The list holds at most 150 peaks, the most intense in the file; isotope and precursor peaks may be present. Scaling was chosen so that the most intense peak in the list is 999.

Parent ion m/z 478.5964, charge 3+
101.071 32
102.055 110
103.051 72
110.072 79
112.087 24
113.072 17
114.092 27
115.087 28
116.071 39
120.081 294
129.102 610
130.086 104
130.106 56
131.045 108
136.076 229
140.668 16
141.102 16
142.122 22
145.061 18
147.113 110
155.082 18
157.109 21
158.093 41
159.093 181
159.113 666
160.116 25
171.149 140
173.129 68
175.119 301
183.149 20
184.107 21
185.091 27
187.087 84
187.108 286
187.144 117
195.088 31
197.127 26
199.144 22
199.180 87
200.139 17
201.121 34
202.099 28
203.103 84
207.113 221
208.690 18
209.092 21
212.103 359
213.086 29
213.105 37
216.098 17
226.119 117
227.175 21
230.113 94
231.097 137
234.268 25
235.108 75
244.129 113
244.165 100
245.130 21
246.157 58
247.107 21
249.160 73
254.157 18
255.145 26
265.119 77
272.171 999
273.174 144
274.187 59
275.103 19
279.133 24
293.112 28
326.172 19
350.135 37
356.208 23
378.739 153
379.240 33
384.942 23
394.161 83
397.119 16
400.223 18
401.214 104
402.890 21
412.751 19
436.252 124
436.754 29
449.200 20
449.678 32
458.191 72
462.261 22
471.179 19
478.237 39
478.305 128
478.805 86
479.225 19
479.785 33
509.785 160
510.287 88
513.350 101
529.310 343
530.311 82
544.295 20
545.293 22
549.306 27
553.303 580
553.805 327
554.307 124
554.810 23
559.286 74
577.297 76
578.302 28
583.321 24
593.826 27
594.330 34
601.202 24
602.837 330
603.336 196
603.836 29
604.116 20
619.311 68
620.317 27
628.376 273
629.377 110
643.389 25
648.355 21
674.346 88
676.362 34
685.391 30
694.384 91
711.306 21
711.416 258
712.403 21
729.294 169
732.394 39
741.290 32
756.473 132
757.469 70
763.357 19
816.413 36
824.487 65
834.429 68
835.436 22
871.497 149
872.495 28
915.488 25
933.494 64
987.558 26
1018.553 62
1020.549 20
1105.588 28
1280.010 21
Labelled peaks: y1 (175.119), y2 (272.171), y3 (401.214), y4 (529.310), y5 (628.376), y6 (756.473), y6^2 (378.739), y7 (871.497), y7^2 (436.252), y8^2 (509.785), y9 (1105.588), y9^2 (553.303), y10^2 (602.837), b1 (131.045), b2 (230.113), y1-H2O (157.109), y1-NH3 (158.093), y2-NH3 (255.145), y9-H2O^2 (544.295), y10-H2O^2 (593.826), b2-H2O (212.103), a1 (103.051), internal VS-CO (159.113), internal VV-CO (171.149), internal VS (187.108), internal VV (199.144), internal SF-CO (207.113), internal SF (235.108), internal DK (244.129), internal SFD (350.135), internal VSFD (449.200), Imm-E (102.055), Imm-R-NH3 (112.087), Imm-F (120.081), internal VS-CO 13C (160.116), b2-H2O 13C (213.105), internal DK 13C (245.130), y2 13C (273.174), y6^2 13C (379.240), y7^2 13C (436.754), y8^2 13C (510.287), y4 13C (530.311), y9^2 13C (553.805), y9^2 13C2 (554.307), y9^2 13C3 (554.810), y10-H2O^2 13C (594.330), y10^2 13C (603.336), y10^2 13C2 (603.836), y5 13C (629.377), y7 13C (872.495)
Leading candidate: (+43.01)-SVVSFDKVKEPR (confident, 99%)
Modified residues: carbamylation on the N-terminus
Precursor error: -0.0 ppm
Protein: Scaffold attachment factor B1 (SAFB, Q15424)
Protein's organism: Homo sapiens
Neutral mass: 1432.767 Da
Residues whose order the peaks leave open: none

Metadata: The analysed material came from Homo sapiens. Recorded for this sample: material: lung tissue; clinical group: lung squamous cell carcinoma tumor; method: label-free LC-MS/MS, Q Exactive, basic reversed-phase fractionation; fraction: bRPLC fraction 01. The peptides come from proteins digested with trypsin. Tandem mass spectra were obtained by HCD.